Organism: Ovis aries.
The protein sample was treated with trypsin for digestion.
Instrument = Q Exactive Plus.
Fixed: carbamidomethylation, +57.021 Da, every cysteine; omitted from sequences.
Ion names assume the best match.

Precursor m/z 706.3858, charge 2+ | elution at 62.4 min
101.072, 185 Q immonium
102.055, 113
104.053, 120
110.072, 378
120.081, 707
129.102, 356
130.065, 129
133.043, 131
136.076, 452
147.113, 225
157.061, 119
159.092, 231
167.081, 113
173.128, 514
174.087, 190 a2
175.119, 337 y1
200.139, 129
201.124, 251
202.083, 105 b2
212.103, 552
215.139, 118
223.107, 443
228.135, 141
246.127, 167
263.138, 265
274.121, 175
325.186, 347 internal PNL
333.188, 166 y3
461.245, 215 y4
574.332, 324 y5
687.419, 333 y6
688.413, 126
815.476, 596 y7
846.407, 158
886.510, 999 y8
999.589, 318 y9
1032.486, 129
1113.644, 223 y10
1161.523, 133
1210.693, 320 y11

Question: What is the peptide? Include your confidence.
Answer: NSPNLAQLLQASR - 99%

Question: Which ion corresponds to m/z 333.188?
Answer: The signal at m/z 333.188 corresponds to y3, namely the last 3 residues (ASR), charge 1+.

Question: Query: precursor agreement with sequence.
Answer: Referenced to the computed m/z of 706.3862, the error is -0.6 ppm.

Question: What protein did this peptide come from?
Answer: Huntingtin-interacting protein 1-related protein (JEQ12_012617, A0A835ZL32), residues 947 to 959; the same sequence is also encoded elsewhere (other genes: 1).